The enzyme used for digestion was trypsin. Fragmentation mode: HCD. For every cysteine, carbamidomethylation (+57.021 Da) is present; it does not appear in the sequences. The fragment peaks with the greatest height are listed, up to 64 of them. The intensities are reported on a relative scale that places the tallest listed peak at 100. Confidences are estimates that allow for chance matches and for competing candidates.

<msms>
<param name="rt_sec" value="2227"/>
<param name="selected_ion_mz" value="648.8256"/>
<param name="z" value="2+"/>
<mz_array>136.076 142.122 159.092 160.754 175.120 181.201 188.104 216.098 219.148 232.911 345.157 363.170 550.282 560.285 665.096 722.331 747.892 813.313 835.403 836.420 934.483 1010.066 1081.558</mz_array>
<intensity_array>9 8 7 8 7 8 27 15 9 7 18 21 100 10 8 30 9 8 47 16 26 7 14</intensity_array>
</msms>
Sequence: NTFVLGDPFMR
Assignment confidence: 99%
Molecular formula: C59H89N15O16S
Calculated mass: 1295.6332 Da
Precursor error: +2.6 ppm
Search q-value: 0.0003
Neutral mass: 1295.637 Da
Interpreted peaks:
y1+	175.120
a2+	188.104
b2+	216.098
b3-H2O+	345.157
b3+	363.170
y4+	550.282
y6+	722.331
y8+	934.483
y9+	1081.558